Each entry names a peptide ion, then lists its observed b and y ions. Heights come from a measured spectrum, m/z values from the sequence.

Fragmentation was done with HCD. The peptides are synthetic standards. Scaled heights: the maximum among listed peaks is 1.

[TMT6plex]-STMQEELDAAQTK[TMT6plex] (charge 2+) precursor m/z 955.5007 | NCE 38
317.202  0.71 "b1"
376.276  1.00 "y1"
418.250  0.83 "b2"
477.323  0.87 "y2"
549.290  0.54 "b3"
605.382  0.51 "y3"
676.419  0.42 "y4"
677.349  0.46 "b4"
747.456  0.79 "y5"
806.392  0.48 "b5"
862.483  0.28 "y6"
935.434  0.55 "b6"
975.567  0.16 "y7"
1048.518  0.14 "b7"
1104.610  0.11 "y8"
1163.545  0.53 "b8"
1233.652  0.09 "y9"
1234.582  0.20 "b9"
1305.619  0.12 "b10"
1361.711  0.05 "y10"
1433.678  0.05 "b11"
1492.751  0.02 "y11"
1534.726  0.02 "b12"
1593.799  0.03 "y12"

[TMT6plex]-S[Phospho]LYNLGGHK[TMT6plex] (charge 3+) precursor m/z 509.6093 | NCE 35
257.171  0.81 "y2++"
285.682  0.32 "y3++"
314.192  0.48 "y4++"
370.734  0.22 "y5++"
376.276  1.00 "y1"
397.169  0.14 "b1"
427.756  0.08 "y6++"
513.335  0.26 "y2"
565.830  0.02 "y8++"
570.356  0.35 "y3"
576.276  0.01 "b8++"
627.378  0.81 "y4"
673.316  0.24 "b3"
740.462  0.08 "y5"
787.359  0.48 "b4"
854.505  0.02 "y6"
900.443  0.04 "b5"
957.464  0.03 "b6"
1014.486  0.05 "b7"

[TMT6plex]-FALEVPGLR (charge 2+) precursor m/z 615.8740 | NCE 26
175.119  0.37 "y1"
377.239  0.21 "b1"
442.277  0.10 "y4"
448.276  0.23 "b2"
541.346  0.94 "y5"
561.360  0.10 "b3"
670.388  0.10 "y6"
690.402  1.00 "b4"
783.472  0.18 "y7"
789.471  0.70 "b5"
854.509  0.36 "y8"
943.545  0.09 "b7"
1056.629  0.20 "b8"

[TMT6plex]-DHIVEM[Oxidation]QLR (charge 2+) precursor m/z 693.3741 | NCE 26
175.119  0.34 "y1"
288.203  0.04 "y2"
345.197  1.00 "b1"
412.229  0.03 "b5++"
416.262  0.03 "y3"
482.256  0.24 "b2"
485.747  0.04 "b6++"
521.279  0.09 "y8++"
549.776  0.22 "b7++"
563.297  0.22 "y4"
595.340  0.32 "b3"
606.318  0.07 "b8++"
692.340  0.12 "y5"
791.408  0.26 "y6"
823.451  0.37 "b5"
904.492  0.15 "y7"
970.487  0.06 "b6"
1041.551  0.62 "y8"
1098.545  0.08 "b7"
1211.629  0.19 "b8"

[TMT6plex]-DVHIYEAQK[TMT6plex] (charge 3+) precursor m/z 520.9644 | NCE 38
252.671  0.01 "y2++"
291.166  0.74 "b3++"
345.197  0.21 "b1"
347.708  0.21 "b4++"
376.276  0.34 "y1"
429.240  0.05 "b5++"
434.242  0.01 "y5++"
444.266  0.65 "b2"
493.761  0.08 "b6++"
504.334  0.23 "y2"
529.279  0.03 "b7++"
575.371  0.36 "y3"
581.324  1.00 "b3"
694.409  0.10 "b4"
704.414  0.32 "y4"
867.477  0.24 "y5"
980.561  0.02 "y6"

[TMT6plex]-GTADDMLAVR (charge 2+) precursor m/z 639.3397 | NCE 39
175.119  1.00 "y1"
274.187  0.08 "y2"
287.192  0.17 "b1"
345.224  0.09 "y3"
388.239  0.08 "b2"
458.309  0.05 "y4"
459.276  0.07 "b3"
574.303  0.27 "b4"
589.349  0.66 "y5"
689.330  0.80 "b5"
704.376  0.33 "y6"
819.403  0.04 "y7"
820.371  0.51 "b6"
890.440  0.06 "y8"
933.455  0.19 "b7"
991.488  0.03 "y9"
1004.492  0.16 "b8"
1103.560  0.06 "b9"

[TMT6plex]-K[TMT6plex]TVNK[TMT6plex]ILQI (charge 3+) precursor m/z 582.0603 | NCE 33
260.160  0.29 "y2"
294.218  0.35 "b1++"
344.742  0.29 "b2++"
373.245  0.12 "y3"
394.276  0.71 "b3++"
451.297  0.24 "b4++"
629.926  0.41 "b5++"
686.468  0.82 "b6++"
743.010  1.00 "b7++"
807.039  0.24 "b8++"
843.586  0.12 "y5"
957.629  0.35 "y6"
1056.698  0.06 "y7"
1157.745  0.06 "y8"

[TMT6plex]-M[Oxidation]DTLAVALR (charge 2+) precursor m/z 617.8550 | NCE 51
175.119  1.00 "y1"
288.203  0.10 "y2"
359.240  0.11 "y3"
377.206  0.01 "b1"
458.309  0.05 "y4"
492.233  0.05 "b2"
593.280  0.09 "b3"
706.364  0.06 "b4"
743.477  0.17 "y7"
777.401  0.03 "b5"
858.504  0.07 "y8"

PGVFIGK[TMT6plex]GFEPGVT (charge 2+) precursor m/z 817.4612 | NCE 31
120.066  0.02 "y1"
155.081  0.67 "b2"
219.134  0.07 "y2"
254.150  1.00 "b3"
276.155  0.02 "y3"
373.208  0.85 "y4"
401.218  0.43 "b4"
464.795  0.06 "b7++"
493.305  0.02 "b8++"
502.251  0.02 "y5"
514.302  0.11 "b5"
566.839  0.04 "b9++"
571.324  0.02 "b6"
617.356  0.05 "y10++"
631.361  0.24 "b10++"
679.887  0.03 "b11++"
690.890  0.02 "y11++"
708.398  0.12 "b12++"
757.932  0.10 "b13++"
928.582  0.10 "b7"
985.603  0.06 "b8"
1063.599  0.04 "y8"
1120.620  0.20 "y9"
1132.672  0.09 "b9"
1233.704  0.16 "y10"
1261.714  0.35 "b10"
1380.772  0.06 "y11"

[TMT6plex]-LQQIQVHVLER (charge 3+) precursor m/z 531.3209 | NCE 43
175.119  0.40 "y1"
304.162  0.07 "y2"
327.190  0.16 "y5++"
343.254  0.39 "b1"
417.246  0.29 "y3"
471.313  0.75 "b2"
516.314  0.47 "y4"
599.371  1.00 "b3"
653.373  0.44 "y5"
712.456  0.30 "b4"
752.441  0.22 "y6"
840.514  0.24 "b5"
880.500  0.14 "y7"
939.582  0.07 "b6"
993.584  0.03 "y8"

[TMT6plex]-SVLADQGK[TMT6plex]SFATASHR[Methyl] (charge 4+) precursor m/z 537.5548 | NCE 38
189.135  0.47 "y1"
207.116  0.14 "y3++"
242.635  0.04 "y4++"
293.159  0.07 "y5++"
317.202  0.13 "b1"
326.194  0.08 "y2"
328.677  0.03 "y6++"
402.212  0.02 "y7++"
413.226  0.29 "y3"
416.271  0.82 "b2"
484.263  0.31 "y4"
529.355  1.00 "b3"
585.310  0.46 "y5"
600.392  0.63 "b4"
624.357  0.12 "y9++"
629.382  0.23 "b8++"
652.867  0.46 "y10++"
656.347  0.53 "y6"
672.898  0.34 "b9++"
715.419  0.47 "b5"
716.897  0.17 "y11++"
746.432  0.12 "b10++"
774.410  0.11 "y12++"
781.951  0.06 "b11++"
803.416  0.12 "y7"
809.929  0.06 "y13++"
890.448  0.12 "y8"

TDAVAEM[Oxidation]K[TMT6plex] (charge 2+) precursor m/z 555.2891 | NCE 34
217.082  0.50 "b2"
288.119  1.00 "b3"
362.199  0.12 "y4++"
376.276  0.25 "y1"
387.187  0.12 "b4"
411.733  0.03 "y5++"
458.225  0.03 "b5"
523.311  0.31 "y2"
652.354  0.34 "y3"
723.391  0.67 "y4"
822.459  0.07 "y5"
893.496  0.03 "y6"

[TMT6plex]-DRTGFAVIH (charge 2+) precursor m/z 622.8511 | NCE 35
156.077  1.00 "y1"
269.161  0.13 "y2"
345.197  0.06 "b1"
403.722  0.01 "b5++"
439.240  0.11 "b6++"
488.774  0.22 "b7++"
501.298  0.01 "b2"
545.316  0.12 "b8++"
806.436  0.02 "b5"
877.473  0.07 "b6"
900.505  0.01 "y8"
976.541  0.15 "b7"
1089.625  0.10 "b8"

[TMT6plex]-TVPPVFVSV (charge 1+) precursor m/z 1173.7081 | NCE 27
331.218  0.08 "b1"
430.286  0.58 "b2"
527.339  0.04 "b3"
647.376  0.01 "y6"
723.460  0.16 "b5"
744.429  1.00 "y7"
843.497  0.06 "y8"
870.529  0.15 "b6"
969.597  0.20 "b7"
1056.629  0.06 "b8"